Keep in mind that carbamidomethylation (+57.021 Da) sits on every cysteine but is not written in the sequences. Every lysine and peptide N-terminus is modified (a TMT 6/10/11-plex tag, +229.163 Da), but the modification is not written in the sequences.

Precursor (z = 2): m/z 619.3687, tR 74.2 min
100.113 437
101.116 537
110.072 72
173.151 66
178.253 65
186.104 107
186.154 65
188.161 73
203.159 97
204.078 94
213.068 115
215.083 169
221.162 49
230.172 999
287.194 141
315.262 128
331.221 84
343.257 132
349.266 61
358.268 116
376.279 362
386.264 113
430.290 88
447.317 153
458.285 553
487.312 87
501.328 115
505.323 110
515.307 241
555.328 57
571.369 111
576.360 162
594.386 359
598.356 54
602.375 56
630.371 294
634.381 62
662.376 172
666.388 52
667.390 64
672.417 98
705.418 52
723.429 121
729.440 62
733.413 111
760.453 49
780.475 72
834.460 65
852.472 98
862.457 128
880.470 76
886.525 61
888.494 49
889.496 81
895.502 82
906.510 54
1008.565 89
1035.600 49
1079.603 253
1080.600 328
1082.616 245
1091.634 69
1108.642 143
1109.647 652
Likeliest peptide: GVQ[+0.9840]FAEK
Certainty: 0.99
Calculated monoisotopic mass: 1236.7120 Da; Neutral mass: 1236.723 Da; Order taken from the database: none
Peak annotations:
100.113 437 unknown
101.116 537 unknown
110.072 72 unknown
173.151 66 unknown
178.253 65 unknown
186.104 107 unknown
186.154 65 unknown
188.161 73 unknown
203.159 97 unknown
204.078 94 unknown
213.068 115 unknown
215.083 169 unknown
221.162 49 unknown
230.172 999 cleaved tag
287.194 141 b1
315.262 128 unknown
331.221 84 unknown
343.257 132 unknown
349.266 61 unknown
358.268 116 a2
376.279 362 y1
386.264 113 b2
430.290 88 unknown
447.317 153 unknown
458.285 553 unknown
487.312 87 a3
501.328 115 unknown
505.323 110 y2
515.307 241 b3
555.328 57 unknown
571.369 111 unknown
576.360 162 y3
594.386 359 unknown
598.356 54 unknown
602.375 56 unknown
630.371 294 unknown
634.381 62 a4
662.376 172 b4
666.388 52 unknown
667.390 64 unknown
672.417 98 unknown
705.418 52 y4-H2O
723.429 121 y4
729.440 62 unknown
733.413 111 b5
760.453 49 unknown
780.475 72 unknown
834.460 65 y5-H2O
852.472 98 y5
862.457 128 b6
880.470 76 unknown
886.525 61 unknown
888.494 49 unknown
889.496 81 unknown
895.502 82 unknown
906.510 54 unknown
1008.565 89 unknown
1035.600 49 unknown
1079.603 253 unknown
1080.600 328 unknown
1082.616 245 unknown
1091.634 69 unknown
1108.642 143 unknown
1109.647 652 unknown

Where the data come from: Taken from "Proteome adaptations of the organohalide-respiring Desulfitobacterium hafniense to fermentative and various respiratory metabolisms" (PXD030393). Sample species: Desulfitobacterium hafniense DCB-2. Sample details: strain: DCB-2; material: cells; extract: OFF-Gel peptide fraction; fraction: 02. The protease used was trypsin. The instrument was Orbitrap Fusion Lumos, and the fragmentation method was HCD.